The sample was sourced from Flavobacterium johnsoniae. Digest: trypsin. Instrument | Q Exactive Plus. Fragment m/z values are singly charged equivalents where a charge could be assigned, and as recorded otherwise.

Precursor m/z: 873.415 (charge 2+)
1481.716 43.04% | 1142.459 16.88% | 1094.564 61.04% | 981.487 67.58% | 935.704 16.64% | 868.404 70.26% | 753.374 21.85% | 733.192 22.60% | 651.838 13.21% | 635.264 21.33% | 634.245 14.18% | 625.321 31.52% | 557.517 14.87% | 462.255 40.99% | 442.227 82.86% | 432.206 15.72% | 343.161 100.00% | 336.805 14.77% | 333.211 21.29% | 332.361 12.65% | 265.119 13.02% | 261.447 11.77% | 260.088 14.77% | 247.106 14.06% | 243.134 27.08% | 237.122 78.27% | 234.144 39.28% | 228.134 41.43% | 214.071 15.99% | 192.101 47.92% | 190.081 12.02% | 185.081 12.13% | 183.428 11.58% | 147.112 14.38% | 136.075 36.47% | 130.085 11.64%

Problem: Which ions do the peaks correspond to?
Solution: y1 +K (147.11) | y2 +S (234.14) | y3 +V (333.21) | y4 +E (462.26) | y5 +Y (625.32) | y6 +Q (753.37) | y7 +D (868.40) | y8 +I (981.49) | y9 +L (1094.56) | y13 (1481.72) | b2 +YT (265.12) | y1-NH3 (130.09) | b2-H2O (247.11) | b6-H2O (634.25) | a2 (237.12) | int. GDS (260.09) | immonium Y (136.08)

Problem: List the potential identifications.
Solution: YTGDSQLIDQYEVSK 99%